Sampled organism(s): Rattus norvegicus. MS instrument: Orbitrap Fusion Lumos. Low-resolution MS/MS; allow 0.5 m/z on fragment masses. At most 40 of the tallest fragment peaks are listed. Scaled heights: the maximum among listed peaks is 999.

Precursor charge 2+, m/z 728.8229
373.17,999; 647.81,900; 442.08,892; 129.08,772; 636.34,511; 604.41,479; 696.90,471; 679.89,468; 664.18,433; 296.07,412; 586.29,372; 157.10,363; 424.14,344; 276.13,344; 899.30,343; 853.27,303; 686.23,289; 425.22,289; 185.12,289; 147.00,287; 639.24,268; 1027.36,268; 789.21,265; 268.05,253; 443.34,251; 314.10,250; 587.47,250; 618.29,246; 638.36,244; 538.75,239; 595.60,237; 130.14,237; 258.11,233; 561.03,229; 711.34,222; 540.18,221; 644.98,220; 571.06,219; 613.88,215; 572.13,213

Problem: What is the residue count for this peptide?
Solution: 12 residues in total.

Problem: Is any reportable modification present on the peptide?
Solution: Reportable modification: yes; oxidation on M3 and phosphorylation on S9.

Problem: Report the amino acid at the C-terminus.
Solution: That is lysine (K).

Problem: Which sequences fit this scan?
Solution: SPM(ox)KEEAKS(ph)PEK (high, 99%)

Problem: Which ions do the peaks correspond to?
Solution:
147.00	y1
276.13	y2
373.17	y3
540.18	y4
185.12	b2
789.21	b7
129.08	y1-H2O
258.11	y2-H2O
1027.36	y9-H3PO4
636.34	y11-H3PO4 2+
314.10	b3-H2O
443.34	b4-NH3
571.06	b5-H2O
157.10	a2
442.08	b4-H2O or y4-H3PO4
899.30	y8-H3PO4 or b8-H2O
679.89	precursor-H3PO4 2+

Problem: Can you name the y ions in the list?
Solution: y1, y2, y3 and y4.

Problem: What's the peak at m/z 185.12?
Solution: Assignment for m/z 185.12: b2, i.e. the first 2 residues (SP), charge 1+.

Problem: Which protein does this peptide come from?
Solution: Neurofilament heavy polypeptide (Nefh, P16884), residues 808 to 819.